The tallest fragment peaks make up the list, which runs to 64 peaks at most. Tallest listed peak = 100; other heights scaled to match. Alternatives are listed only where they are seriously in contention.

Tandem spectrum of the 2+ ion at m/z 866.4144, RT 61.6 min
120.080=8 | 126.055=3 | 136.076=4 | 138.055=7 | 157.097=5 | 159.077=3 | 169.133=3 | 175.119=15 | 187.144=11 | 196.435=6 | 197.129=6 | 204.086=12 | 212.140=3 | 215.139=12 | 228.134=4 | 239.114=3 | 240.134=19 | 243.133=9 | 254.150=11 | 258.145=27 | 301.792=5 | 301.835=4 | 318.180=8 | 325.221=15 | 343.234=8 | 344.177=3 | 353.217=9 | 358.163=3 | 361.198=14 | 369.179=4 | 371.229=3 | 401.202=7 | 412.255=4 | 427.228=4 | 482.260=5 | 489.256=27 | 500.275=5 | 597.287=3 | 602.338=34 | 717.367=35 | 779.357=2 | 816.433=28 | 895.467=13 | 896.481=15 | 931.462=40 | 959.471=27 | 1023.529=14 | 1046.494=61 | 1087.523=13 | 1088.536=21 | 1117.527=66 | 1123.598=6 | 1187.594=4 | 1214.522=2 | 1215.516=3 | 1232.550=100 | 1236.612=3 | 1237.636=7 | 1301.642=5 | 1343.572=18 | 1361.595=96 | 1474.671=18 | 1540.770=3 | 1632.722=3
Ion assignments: y1 +R at 175.119, y2 +W at 361.198, y3 +Q at 489.256, y4 +I at 602.338, y5 +D at 717.367, y6 +V at 816.433, y7 +D at 931.462, y8 +D at 1046.494, y9 +A at 1117.527, y10 +D at 1232.550, y11 +E at 1361.595, y12 +L at 1474.671, b2 +VG at 157.097, b3 +T at 258.145, b4 +L at 371.229, b5 +E at 500.275, y10-NH3 at 1215.516, y13-H2O++ at 779.357, b3-H2O at 240.134, b4-H2O at 353.217, b5-H2O at 482.260, b6-H2O at 597.287, a4 at 343.234, int. GT at 159.077, int. TL-CO at 187.144, int. TL-H2O at 197.129, int. TL at 215.139, int. LE at 243.133, int. LED at 358.163, int. GTLE at 401.202
ID: VGTLEDADDVDIQWR, 99%
Share of listed intensity explained: 72%; Bonds covered: 13 of 14; Observed mass: 1730.814 Da

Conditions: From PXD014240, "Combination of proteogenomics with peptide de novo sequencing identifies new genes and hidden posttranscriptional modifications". The sample originates from Sordaria macrospora. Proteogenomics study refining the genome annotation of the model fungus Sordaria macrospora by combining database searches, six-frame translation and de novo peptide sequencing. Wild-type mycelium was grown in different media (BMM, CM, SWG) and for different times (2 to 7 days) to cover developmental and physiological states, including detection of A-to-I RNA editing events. Conditions of this sample: strain: R19027 (wild type); genotype: wild type; genome: PRJNA391581; material: mycelium; time: 7 days; medium: BMM liquid medium; method: trypsin digestion, pH 8. Protein cleavage by trypsin.